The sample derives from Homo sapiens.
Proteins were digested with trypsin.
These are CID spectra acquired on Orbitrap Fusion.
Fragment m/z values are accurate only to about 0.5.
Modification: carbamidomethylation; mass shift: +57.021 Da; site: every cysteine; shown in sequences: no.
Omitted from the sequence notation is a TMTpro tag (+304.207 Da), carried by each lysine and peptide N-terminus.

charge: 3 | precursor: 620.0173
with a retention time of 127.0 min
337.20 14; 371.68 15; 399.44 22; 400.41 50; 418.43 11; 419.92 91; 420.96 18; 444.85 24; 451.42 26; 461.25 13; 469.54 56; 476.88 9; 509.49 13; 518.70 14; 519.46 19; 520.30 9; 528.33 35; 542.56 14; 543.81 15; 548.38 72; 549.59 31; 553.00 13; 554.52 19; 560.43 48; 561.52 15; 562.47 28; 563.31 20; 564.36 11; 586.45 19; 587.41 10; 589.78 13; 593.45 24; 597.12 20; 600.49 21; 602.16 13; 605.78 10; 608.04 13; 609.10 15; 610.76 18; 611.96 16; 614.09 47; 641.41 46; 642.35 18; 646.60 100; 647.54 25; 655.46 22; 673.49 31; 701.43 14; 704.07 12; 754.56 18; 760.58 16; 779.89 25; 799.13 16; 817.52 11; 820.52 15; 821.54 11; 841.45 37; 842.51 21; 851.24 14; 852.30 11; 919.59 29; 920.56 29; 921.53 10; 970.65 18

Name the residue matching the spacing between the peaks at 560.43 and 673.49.
A residue mass of 113.08, that of leucine or isoleucine (L/I), matches the observed gap of 113.06.

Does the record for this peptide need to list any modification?
No, there is none to report.

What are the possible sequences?
GVVLSGAESLLEHSR
Match probability: 99%
Close rivals: none in contention

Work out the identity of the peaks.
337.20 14 unassigned; 371.68 15 unassigned; 399.44 22 unassigned; 400.41 50 unassigned; 418.43 11 unassigned; 419.92 91 unassigned; 420.96 18 unassigned; 444.85 24 b7²⁺; 451.42 26 unassigned; 461.25 13 unassigned; 469.54 56 unassigned; 476.88 9 unassigned; 509.49 13 b8²⁺; 518.70 14 unassigned; 519.46 19 unassigned; 520.30 9 unassigned; 528.33 35 y4; 542.56 14 unassigned; 543.81 15 unassigned; 548.38 72 unassigned; 549.59 31 unassigned; 553.00 13 b9²⁺; 554.52 19 unassigned; 560.43 48 b3; 561.52 15 b3+i; 562.47 28 unassigned; 563.31 20 unassigned; 564.36 11 unassigned; 586.45 19 unassigned; 587.41 10 unassigned; 589.78 13 unassigned; 593.45 24 y11²⁺; 597.12 20 unassigned; 600.49 21 unassigned; 602.16 13 unassigned; 605.78 10 unassigned; 608.04 13 unassigned; 609.10 15 unassigned; 610.76 18 unassigned; 611.96 16 unassigned; 614.09 47 p-H2O³⁺; 641.41 46 y5; 642.35 18 y5+i; 646.60 100 unassigned; 647.54 25 unassigned; 655.46 22 b4-H2O; 673.49 31 b4; 701.43 14 unassigned; 704.07 12 unassigned; 754.56 18 y6; 760.58 16 b5; 779.89 25 unassigned; 799.13 16 b13²⁺; 817.52 11 b6; 820.52 15 unassigned; 821.54 11 unassigned; 841.45 37 y7; 842.51 21 unassigned; 851.24 14 unassigned; 852.30 11 unassigned; 919.59 29 unassigned; 920.56 29 unassigned; 921.53 10 unassigned; 970.65 18 unassigned

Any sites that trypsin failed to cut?
None.

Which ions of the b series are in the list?
b3, b4, b5, b6, b7, b8, b9 and b13.

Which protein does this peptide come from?
Uncharacterized protein KIAA1671 (KIAA1671, Q9BY89), residues 1042 to 1056.